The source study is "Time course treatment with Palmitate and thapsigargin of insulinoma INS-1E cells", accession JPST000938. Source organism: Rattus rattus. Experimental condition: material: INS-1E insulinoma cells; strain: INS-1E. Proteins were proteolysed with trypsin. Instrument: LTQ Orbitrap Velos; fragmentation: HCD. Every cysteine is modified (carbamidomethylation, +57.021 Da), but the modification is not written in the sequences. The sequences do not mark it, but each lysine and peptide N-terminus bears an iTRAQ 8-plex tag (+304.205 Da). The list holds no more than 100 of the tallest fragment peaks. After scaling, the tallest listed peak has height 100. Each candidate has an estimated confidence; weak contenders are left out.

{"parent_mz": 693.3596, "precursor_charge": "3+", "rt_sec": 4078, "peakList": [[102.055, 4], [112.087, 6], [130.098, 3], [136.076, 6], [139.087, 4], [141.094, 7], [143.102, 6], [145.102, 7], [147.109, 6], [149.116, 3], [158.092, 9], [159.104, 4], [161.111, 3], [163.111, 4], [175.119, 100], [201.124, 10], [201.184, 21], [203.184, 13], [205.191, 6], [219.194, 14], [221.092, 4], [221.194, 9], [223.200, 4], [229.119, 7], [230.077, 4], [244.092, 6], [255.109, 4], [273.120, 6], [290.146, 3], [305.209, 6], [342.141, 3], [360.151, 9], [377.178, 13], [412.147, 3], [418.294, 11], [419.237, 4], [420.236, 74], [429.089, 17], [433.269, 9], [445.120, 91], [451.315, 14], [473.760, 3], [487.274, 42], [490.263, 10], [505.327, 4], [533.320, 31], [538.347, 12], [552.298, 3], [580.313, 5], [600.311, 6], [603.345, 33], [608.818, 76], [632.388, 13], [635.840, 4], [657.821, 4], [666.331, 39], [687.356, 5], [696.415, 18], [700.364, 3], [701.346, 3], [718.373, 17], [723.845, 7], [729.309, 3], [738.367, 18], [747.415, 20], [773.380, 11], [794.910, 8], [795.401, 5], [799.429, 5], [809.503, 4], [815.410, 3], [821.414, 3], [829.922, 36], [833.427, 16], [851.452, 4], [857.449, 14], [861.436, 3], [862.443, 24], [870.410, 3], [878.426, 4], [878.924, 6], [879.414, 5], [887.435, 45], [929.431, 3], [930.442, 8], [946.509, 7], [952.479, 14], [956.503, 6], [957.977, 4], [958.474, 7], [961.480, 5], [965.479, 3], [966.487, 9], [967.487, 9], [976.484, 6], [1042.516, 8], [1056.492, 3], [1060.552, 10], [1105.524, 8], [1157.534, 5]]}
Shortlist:
#1 DIVDDNEVRDLISDR, probability 99%
Mods: only the fixed ones; Share of listed intensity explained: 59%; Backbone bonds with an ion: 13 of 14; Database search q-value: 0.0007; Stretches of unproven order: V8-R9
Peak annotations: y1 (175.119), y10++ (608.818), b1 (420.236), y8++ (487.274), y11++ (666.331), y14++ (829.922), y5 (603.345), b2 (533.320), b5 (862.443), b4 (747.415), b10++ (738.367), y6 (718.373), b14++ (952.479), y7-NH3 (857.449), y3 (377.178), b3 (632.388), y13++ (773.380), internal IS (201.124), y4 (490.263), y1-NH3 (158.092), y3-NH3 (360.151), b11++ (794.910), b7 (1105.524), b6-H2O (958.474), y12++ (723.845), internal EV (229.119), imm R-NH3 (112.087), y2-NH3 (273.120), intact tag (305.209), internal NE (244.092), b6 (976.484), b11++ 13C (795.401), prec-H2O+++ (687.356), y11-NH3++ (657.821), a2 (505.327), b12++ (851.452), internal DN (230.077), imm E (102.055), y6-H2O (700.364), y14-NH3++ (821.414), y6-NH3 (701.346), y2 (290.146)